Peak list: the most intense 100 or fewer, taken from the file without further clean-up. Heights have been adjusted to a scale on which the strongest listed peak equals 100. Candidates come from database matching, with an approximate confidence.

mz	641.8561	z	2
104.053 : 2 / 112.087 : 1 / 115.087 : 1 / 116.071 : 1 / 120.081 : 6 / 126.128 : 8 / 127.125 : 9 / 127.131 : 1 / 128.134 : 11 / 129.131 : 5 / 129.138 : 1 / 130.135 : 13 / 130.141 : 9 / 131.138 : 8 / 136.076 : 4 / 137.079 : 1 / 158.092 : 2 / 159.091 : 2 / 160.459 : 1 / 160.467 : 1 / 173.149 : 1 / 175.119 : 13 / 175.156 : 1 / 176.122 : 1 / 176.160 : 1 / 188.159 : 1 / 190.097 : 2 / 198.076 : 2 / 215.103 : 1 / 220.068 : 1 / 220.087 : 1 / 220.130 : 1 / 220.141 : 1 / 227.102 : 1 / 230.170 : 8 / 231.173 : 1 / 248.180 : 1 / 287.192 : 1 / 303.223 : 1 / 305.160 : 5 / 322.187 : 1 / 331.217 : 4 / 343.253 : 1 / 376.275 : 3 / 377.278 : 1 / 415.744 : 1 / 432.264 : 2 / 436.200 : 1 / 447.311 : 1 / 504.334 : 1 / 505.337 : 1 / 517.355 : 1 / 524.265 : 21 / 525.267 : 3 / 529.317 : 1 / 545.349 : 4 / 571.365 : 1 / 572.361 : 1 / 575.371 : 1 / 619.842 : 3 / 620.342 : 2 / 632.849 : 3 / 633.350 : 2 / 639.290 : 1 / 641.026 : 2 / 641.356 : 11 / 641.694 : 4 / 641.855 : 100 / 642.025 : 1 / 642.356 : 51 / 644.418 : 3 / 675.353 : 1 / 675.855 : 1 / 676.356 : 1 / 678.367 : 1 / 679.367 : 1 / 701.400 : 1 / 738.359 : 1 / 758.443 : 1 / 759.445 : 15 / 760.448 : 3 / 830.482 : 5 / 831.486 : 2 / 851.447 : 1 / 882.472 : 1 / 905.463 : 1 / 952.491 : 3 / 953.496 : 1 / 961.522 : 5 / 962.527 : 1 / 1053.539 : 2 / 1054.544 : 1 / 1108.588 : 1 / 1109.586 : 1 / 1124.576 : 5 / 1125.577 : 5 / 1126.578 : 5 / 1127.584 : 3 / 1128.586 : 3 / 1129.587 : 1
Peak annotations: [(175.12, "y1 +R"), (322.19, "y2 +F"), (524.27, "y4 +AM"), (639.29, "y5 +D"), (738.36, "y6 +V"), (851.45, "y7 +L"), (952.49, "y8 +T"), (331.22, "b1 +[TMT6plex]-T"), (432.26, "b2 +T"), (545.35, "b3 +L"), (644.42, "b4 +V"), (759.45, "b5 +D"), (830.48, "b6 +A"), (961.52, "b7 +M"), (1108.59, "b8 +F"), (158.09, "y1-NH3"), (305.16, "y2-NH3"), (436.20, "y3-NH3"), (303.22, "a1"), (517.36, "a3"), (632.85, "p-H2O++"), (641.86, "p++"), (215.10, "int VD"), (104.05, "imm M"), (112.09, "imm R-NH3"), (120.08, "imm F"), (230.17, "intact tag"), (126.13, "reporter ion"), (127.13, "reporter ion"), (127.13, "reporter ion"), (128.13, "reporter ion"), (129.13, "reporter ion"), (129.14, "reporter ion"), (130.14, "reporter ion"), (130.14, "reporter ion"), (131.14, "reporter ion"), (176.12, "y1 isotope"), (231.17, "intact tag isotope"), (525.27, "y4 isotope"), (633.35, "p-H2O++ isotope"), (642.36, "p++ isotope"), (760.45, "b5 isotope"), (831.49, "b6 isotope"), (953.50, "y8 isotope"), (962.53, "b7 isotope"), (1109.59, "b8 isotope")]
Peptide: [TMT6plex]-TTLVDAMFR, 0.99
Modified residues: a TMT 6/10/11-plex tag on the N-terminus
Chemical formula: C54[13C]4H96N13[15N]O16S
Calculated monoisotopic mass: 1281.6954 Da
Error: +1.8 ppm
Explained intensity: 80%
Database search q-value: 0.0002
Protein match: Large ribosomal subunit assembly factor BipA (typA, A0A6P1ZH34)
Organism: Oceanidesulfovibrio marinus
Neutral mass: 1281.698 Da
Residues the ladder does not order: none

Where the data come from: The sample analysed here came from Oceanidesulfovibrio marinus. Sample details: run type: fraction series; strain: CS1; material: cells. Digestion protease: trypsin. Setup: Q Exactive Plus, HCD.